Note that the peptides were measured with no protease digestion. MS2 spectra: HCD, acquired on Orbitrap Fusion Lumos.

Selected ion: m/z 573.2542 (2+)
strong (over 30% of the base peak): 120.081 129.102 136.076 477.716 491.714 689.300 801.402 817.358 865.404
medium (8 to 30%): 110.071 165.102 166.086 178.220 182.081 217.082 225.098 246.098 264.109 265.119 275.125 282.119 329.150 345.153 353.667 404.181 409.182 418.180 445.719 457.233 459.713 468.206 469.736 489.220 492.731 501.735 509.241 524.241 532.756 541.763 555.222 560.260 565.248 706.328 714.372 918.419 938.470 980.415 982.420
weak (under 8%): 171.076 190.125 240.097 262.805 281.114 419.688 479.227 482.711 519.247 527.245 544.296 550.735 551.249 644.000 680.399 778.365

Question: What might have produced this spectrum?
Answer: HHDVAEQYF
Assignment confidence: 99%

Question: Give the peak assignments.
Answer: 166.086 y_1; 329.150 y_2; 275.125 b_2; 489.220 b_4; 560.260 b_5; 689.300 b_6; 345.153 b_6(2+); 817.358 b_7; 409.182 b_7(2+); 980.415 b_8; 110.071 imm(H); 120.081 imm(F); 136.076 imm(Y)